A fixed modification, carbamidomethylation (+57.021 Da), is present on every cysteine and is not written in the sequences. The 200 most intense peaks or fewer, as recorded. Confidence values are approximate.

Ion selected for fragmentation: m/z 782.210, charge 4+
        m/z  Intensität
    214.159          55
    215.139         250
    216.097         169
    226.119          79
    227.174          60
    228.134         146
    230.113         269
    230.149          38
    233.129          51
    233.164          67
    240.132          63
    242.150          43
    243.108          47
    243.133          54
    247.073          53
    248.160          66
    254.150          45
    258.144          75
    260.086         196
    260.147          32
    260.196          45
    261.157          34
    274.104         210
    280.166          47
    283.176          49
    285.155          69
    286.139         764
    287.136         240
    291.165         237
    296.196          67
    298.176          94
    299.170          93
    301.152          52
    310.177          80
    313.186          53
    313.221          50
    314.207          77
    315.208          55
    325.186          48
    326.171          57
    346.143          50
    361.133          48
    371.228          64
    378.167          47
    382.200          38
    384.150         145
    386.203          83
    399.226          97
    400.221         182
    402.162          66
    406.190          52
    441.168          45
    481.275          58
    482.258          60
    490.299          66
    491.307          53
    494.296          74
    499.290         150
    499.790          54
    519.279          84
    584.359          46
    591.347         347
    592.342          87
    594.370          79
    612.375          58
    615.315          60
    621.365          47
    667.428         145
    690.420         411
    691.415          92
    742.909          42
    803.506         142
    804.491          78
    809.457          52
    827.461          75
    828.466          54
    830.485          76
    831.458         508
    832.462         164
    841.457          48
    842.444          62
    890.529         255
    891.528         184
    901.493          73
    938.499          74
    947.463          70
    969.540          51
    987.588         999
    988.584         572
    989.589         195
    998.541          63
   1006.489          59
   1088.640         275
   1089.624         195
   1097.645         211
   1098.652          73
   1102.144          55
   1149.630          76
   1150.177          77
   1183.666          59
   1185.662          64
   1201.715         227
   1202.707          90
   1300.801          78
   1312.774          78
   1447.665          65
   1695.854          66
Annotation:
280.166 → PSI-18 internal
285.155 → GIN internal
286.139 → TPS internal
287.136 → TQG internal
296.196 → b(3)-18
298.176 → PSI internal
299.170 → QGI internal
314.207 → b(3)
386.203 → GINT internal
399.226 → LTPS internal
400.221 → LTQG internal
481.275 → b(5)-18
482.258 → b(5)-17
490.299 → y(4)
494.296 → y(9)^2
499.290 → b(5)
591.347 → y(5)
594.370 → b(6)-18
612.375 → b(6)
690.420 → y(6)
803.506 → y(7)
809.457 → b(8)-18
827.461 → b(8)
828.466 → b(8) 13C
890.529 → y(8)
891.528 → y(8) 13C
987.588 → y(9)
988.584 → y(9) 13C
989.589 → y(9) 13C2
1088.640 → y(10)
1201.715 → y(11)
1300.801 → y(12)
First choice: VLTQGINTPPVLVHNQLVLTPSIVTTNKK with an M+1 precursor
Probability: 85%
Also possible: anything else 15%
Modified residues: none; Chemical formula: C141H242N38O41; Calculated monoisotopic mass: 3123.8020 Da; Cleavages seen: 13 of 28; Taxon: Homo sapiens; Order taken from the database: V1-T3, Q4-G5, N7-T8, P9-L17, T26-K29

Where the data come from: The sample is from Homo sapiens. Sample details: material: cultured cells; fraction: HILIC fraction 14. The proteins underwent trypsin digestion. Fragmentation was carried out by HCD.